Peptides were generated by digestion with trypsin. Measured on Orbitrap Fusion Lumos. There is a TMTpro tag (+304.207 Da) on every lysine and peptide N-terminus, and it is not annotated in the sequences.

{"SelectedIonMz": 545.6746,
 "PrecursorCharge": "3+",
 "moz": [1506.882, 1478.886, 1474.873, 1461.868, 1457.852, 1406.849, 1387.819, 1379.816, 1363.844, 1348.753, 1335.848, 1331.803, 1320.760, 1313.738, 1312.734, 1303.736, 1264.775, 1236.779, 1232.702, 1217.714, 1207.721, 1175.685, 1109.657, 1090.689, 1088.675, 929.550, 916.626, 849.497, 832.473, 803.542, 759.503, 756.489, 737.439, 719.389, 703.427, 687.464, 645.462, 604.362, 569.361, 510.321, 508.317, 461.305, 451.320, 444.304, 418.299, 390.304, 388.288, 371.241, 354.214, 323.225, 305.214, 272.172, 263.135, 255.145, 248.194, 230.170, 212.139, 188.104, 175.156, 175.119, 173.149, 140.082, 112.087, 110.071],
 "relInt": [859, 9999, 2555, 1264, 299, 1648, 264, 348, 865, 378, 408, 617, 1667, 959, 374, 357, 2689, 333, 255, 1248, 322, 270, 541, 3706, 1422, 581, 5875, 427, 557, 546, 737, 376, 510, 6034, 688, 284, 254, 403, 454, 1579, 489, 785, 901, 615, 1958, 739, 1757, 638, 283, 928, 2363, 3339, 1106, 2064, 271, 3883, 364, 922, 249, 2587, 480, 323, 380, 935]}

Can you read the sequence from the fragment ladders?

At charge 3+, a precursor m/z of 545.6746 gives a neutral mass of 1634.002 Da.

For the y series, read from the C-terminus and start from water plus a proton (19.018):
y1 175.119: +156.101 = R
y2 272.172: +97.053 = P
y3 371.241: +99.069 = V
y4 803.542: +432.301 = K(+304.21)
y5 916.626: +113.084 = L/I
y7 1088.675: +172.049 = a gap that may be D + G (this step gives no order)
y8 1217.714: +129.039 = E
Step from the last y ion to MH+: 417.30 = L/I with the terminal +304.21

The b series is read from the N-terminus and starts from a proton (1.007):
b1 418.299: +417.292 = L/I with the terminal +304.21
b? 604.362: +186.063 = a gap that may be W, or A + D, or E + G (this step gives no order)
b? 719.389: +115.027 = D
b? 832.473: +113.084 = L/I
b? 1264.775: +432.302 = K(+304.21)
b? 1363.844: +99.069 = V
Subtract the last b ion from the whole peptide (MH+, less water): 253.15 = a gap that may be P + R (this step gives no order)

Between the cleavages of b 604.362 and y 1088.675, by the precursor mass: 57.02 = G

Match = LEGDIKVPR, mass (calc.) = 1634.001 Da. The masses do not tell L from I, so that choice is not read from the ladders.

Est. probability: 99%
Fragment ions: 112.087 -> imm R-NH3, 175.119 -> y1, 255.145 -> y2-NH3, 272.172 -> y2, 305.214 -> intact tag, 354.214 -> y3-NH3, 371.241 -> y3, 390.304 -> a1, 418.299 -> b1, 604.362 -> b3, 645.462 -> int IKV, 719.389 -> b4, 803.542 -> y4, 832.473 -> b5, 916.626 -> y5, 1088.675 -> y7, 1217.714 -> y8, 1236.779 -> a6, 1264.775 -> b6, 1335.848 -> a7, 1363.844 -> b7